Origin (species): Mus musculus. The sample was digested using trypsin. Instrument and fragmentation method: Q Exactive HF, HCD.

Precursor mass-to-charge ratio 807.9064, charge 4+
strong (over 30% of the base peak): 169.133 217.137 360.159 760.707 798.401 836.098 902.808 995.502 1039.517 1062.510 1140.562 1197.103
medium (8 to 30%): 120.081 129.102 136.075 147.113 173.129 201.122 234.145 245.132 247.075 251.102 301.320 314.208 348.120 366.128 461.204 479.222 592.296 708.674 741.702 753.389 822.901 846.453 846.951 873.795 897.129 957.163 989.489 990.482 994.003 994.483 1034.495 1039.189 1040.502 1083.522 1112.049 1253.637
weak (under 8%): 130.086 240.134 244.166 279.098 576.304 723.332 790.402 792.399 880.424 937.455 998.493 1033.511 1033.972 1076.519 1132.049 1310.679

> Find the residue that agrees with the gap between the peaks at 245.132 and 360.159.
The residue matching the gap of 115.027 is aspartate (D), residue mass 115.027.

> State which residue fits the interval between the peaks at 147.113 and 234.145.
Difference 87.032, in line with serine (S) (residue mass 87.032).

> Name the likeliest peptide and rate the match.
IMDYSLLLGVHNIDQQERERQAEGAQSK
Confidence: secure, 99%

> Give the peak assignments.
a2: 217.137
y20(2+): 1140.562
y26(3+): 995.502
y21(3+): 798.401
y27(3+) M+1: 1039.517
y20(3+): 760.707
y22(3+): 836.098
y21(2+): 1197.103
y18(2+): 1062.510
y24(3+): 902.808
b3: 360.159
b2: 245.132
y23(3+): 873.795
y27(3+): 1039.189
y25(3+): 957.163
y14(2+): 822.901
y1: 147.113
y22(2+): 1253.637
imm Y: 136.075
y1-H2O: 129.102
y18(3+): 708.674
YS internal: 251.102
DYS-H2O internal: 348.120
SL internal: 201.122
DYS internal: 366.128
SL-CO internal: 173.129
y2: 234.145
y19(3+): 741.702
y19(2+): 1112.049
SLL internal: 314.208
MD internal: 247.075
y1-NH3: 130.086
y20-NH3(2+): 1132.049
DY internal: 279.098
b6: 723.332
y15(2+): 880.424

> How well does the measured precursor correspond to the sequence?
The calculated m/z comes out at 807.9071, for an error of -0.9 ppm.

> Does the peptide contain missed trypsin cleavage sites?
2; cleavage was missed after R18 and R20.

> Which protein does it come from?
Phosphatidylinositol 4-phosphate 5-kinase type-1 gamma (Pip5k1c, O70161), residues 314 to 341.

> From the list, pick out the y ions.
y1, y2, y14, y15, y18, y19, y20, y21, y22, y23, y24, y25, y26 and y27.